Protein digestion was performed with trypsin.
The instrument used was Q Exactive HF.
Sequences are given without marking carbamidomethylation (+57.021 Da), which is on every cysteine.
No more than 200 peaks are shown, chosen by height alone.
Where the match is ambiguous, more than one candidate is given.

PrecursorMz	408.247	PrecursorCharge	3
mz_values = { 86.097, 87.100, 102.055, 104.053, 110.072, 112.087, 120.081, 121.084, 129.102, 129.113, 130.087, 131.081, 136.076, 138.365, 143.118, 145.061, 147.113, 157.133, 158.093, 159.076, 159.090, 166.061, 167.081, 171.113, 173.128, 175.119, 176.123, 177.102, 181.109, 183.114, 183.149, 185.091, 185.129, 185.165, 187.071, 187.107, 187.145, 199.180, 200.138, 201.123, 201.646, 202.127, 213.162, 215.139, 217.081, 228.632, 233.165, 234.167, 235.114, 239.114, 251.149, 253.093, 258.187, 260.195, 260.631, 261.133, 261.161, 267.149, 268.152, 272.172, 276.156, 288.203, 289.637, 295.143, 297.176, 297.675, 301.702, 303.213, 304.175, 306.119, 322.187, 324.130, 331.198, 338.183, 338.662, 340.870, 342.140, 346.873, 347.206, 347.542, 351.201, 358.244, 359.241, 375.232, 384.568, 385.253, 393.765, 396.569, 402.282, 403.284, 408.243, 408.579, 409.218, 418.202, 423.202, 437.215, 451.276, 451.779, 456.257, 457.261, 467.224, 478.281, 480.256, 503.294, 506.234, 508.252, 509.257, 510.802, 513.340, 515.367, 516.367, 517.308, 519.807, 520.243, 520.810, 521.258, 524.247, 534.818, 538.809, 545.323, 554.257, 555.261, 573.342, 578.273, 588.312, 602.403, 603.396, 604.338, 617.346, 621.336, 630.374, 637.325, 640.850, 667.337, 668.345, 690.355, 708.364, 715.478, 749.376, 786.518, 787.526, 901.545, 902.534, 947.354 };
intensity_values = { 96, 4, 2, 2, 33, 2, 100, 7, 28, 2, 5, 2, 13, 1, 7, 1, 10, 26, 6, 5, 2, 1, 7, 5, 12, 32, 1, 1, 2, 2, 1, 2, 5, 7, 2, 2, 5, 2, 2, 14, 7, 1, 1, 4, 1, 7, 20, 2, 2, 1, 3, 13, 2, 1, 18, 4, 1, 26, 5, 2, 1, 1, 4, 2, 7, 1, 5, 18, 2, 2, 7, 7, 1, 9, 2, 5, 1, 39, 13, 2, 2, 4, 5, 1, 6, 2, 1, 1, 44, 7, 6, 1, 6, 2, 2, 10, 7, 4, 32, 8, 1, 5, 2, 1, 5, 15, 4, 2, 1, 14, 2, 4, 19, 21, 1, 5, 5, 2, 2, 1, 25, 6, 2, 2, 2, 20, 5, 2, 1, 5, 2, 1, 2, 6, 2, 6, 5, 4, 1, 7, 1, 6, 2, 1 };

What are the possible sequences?
ALHDALSIVKR (prob. 0.99)

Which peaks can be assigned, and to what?
mz,ion
86.10,Imm-L/I
87.10,Imm-L/I isotope
110.07,Imm-H
112.09,Imm-R-NH3
129.11,Imm-R
157.13,a2
158.09,y1-NH3
159.08,int(DA-CO)
173.13,int(LS-CO)
175.12,y1
176.12,y1 isotope
183.11,int(LS-H2O)
185.13,b2
185.17,int(IV-CO)
187.07,int(DA)
201.12,int(LS)
201.65,y3^2
202.13,int(LS) isotope
213.16,int(IV)
251.15,int(LH)
253.09,int(HD)
258.19,y4^2
301.70,y5^2
303.21,y2
304.18,b3-H2O
322.19,b3
324.13,int(HDA)
346.87,y9^3
347.21,y9^3 isotope
347.54,y9^3 2nd isotope
358.24,y6^2
384.57,y10^3
385.25,y3-NH3
393.77,y7^2
402.28,y3
403.28,y3 isotope
409.22,a4
437.22,b4
451.28,y8^2
451.78,y8^2 isotope
480.26,a5
508.25,b5
509.26,b5 isotope
510.80,y9-H2O^2
515.37,y4
516.37,y4 isotope
519.81,y9^2
602.40,y5
621.34,b6
690.36,b7-H2O
708.36,b7
715.48,y6
786.52,y7
787.53,y7 isotope
901.55,y8